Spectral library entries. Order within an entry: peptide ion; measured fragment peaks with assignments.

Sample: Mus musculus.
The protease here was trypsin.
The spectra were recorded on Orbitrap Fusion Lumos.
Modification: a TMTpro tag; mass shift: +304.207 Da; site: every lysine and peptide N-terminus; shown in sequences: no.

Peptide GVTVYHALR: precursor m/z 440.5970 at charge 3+
```text
mz 988.538 intensity 8
mz 880.522 intensity 35
mz 879.559 intensity 19
mz 859.478 intensity 10 [y7]
mz 824.483 intensity 4 [b5]
mz 758.430 intensity 12 [y6]
mz 735.447 intensity 21
mz 719.385 intensity 13
mz 661.420 intensity 18 [b4]
mz 659.362 intensity 43 [y5]
mz 645.346 intensity 9
mz 643.410 intensity 7 [b4-H2O]
mz 633.425 intensity 7 [a4]
mz 625.362 intensity 5
mz 598.388 intensity 28
mz 562.352 intensity 58 [b3]
mz 544.341 intensity 29 [b3-H2O]
mz 534.358 intensity 7 [a3]
mz 518.325 intensity 10
mz 508.288 intensity 11
mz 504.310 intensity 13
mz 502.278 intensity 8
mz 496.299 intensity 68 [y4]
mz 493.294 intensity 6
mz 479.273 intensity 7 [y4-NH3]
mz 475.283 intensity 9
mz 461.305 intensity 46 [b2]
mz 452.250 intensity 14
mz 451.320 intensity 20
mz 433.310 intensity 15 [a2]
mz 433.273 intensity 24
mz 406.262 intensity 8
mz 405.278 intensity 5
mz 388.252 intensity 10
mz 388.199 intensity 8
mz 378.267 intensity 8
mz 372.167 intensity 12 [int. YHA]
mz 362.236 intensity 34 [b1]
mz 359.240 intensity 38 [y3]
mz 323.225 intensity 24
mz 322.241 intensity 6
mz 322.188 intensity 8 [int. HAL]
mz 305.214 intensity 32 [cleaved tag]
mz 304.177 intensity 4
mz 301.130 intensity 16 [int. YH]
mz 288.203 intensity 8 [y2]
mz 285.135 intensity 6
mz 284.103 intensity 5
mz 275.125 intensity 5
mz 273.135 intensity 5 [int. YH-CO]
mz 257.140 intensity 7
mz 230.170 intensity 8
mz 211.144 intensity 7
mz 209.103 intensity 14 [int. HA]
mz 181.097 intensity 12
mz 175.119 intensity 45 [y1]
mz 173.128 intensity 4
mz 166.061 intensity 5
mz 158.092 intensity 9 [y1-NH3]
mz 153.066 intensity 4
mz 136.076 intensity 46 [immonium Y]
mz 122.009 intensity 6
mz 120.079 intensity 18
mz 110.071 intensity 100 [immonium H]
```
P(correct): 0.99

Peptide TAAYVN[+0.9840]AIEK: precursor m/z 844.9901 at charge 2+
```text
mz 1535.877 intensity 8
mz 1531.843 intensity 15
mz 1528.834 intensity 22
mz 1516.828 intensity 7
mz 1283.716 intensity 8 [y9]
mz 1238.660 intensity 13 [b9]
mz 1212.679 intensity 10 [y8]
mz 1141.637 intensity 18 [y7]
mz 1109.609 intensity 11 [b8]
mz 996.534 intensity 23 [b7]
mz 987.527 intensity 5
mz 978.579 intensity 27 [y6]
mz 968.536 intensity 8 [a7]
mz 925.494 intensity 80 [b6]
mz 879.510 intensity 87 [y5]
mz 836.489 intensity 6
mz 828.479 intensity 6
mz 827.452 intensity 5
mz 816.013 intensity 5
mz 810.467 intensity 55 [b5]
mz 782.474 intensity 15 [a5]
mz 764.923 intensity 9
mz 764.484 intensity 100 [y4]
mz 746.478 intensity 8 [y4-H2O]
mz 724.390 intensity 9
mz 711.399 intensity 100 [b4]
mz 693.447 intensity 30 [y3]
mz 683.406 intensity 28 [a4]
mz 669.444 intensity 9
mz 656.410 intensity 7
mz 595.350 intensity 7
mz 580.362 intensity 43 [y2]
mz 575.304 intensity 6
mz 548.336 intensity 91 [b3]
mz 547.327 intensity 5
mz 520.341 intensity 14 [a3]
mz 477.299 intensity 52 [b2]
mz 459.288 intensity 10 [b2-H2O]
mz 451.320 intensity 68 [y1]
mz 449.305 intensity 10 [a2]
mz 448.470 intensity 5
mz 407.712 intensity 5
mz 406.262 intensity 57 [b1]
mz 405.280 intensity 5
mz 388.289 intensity 12
mz 378.268 intensity 7 [a1]
mz 362.235 intensity 8
mz 348.418 intensity 6
mz 323.224 intensity 8
mz 321.209 intensity 16
mz 305.214 intensity 40 [cleaved tag]
mz 233.180 intensity 11
mz 230.170 intensity 51
mz 229.303 intensity 5
mz 200.141 intensity 4
mz 176.820 intensity 4
mz 175.119 intensity 9
mz 166.783 intensity 4
mz 162.179 intensity 4
mz 151.307 intensity 3
mz 147.933 intensity 4
mz 136.075 intensity 4 [immonium Y]
mz 119.683 intensity 3
mz 114.945 intensity 4
```
P(correct): 0.99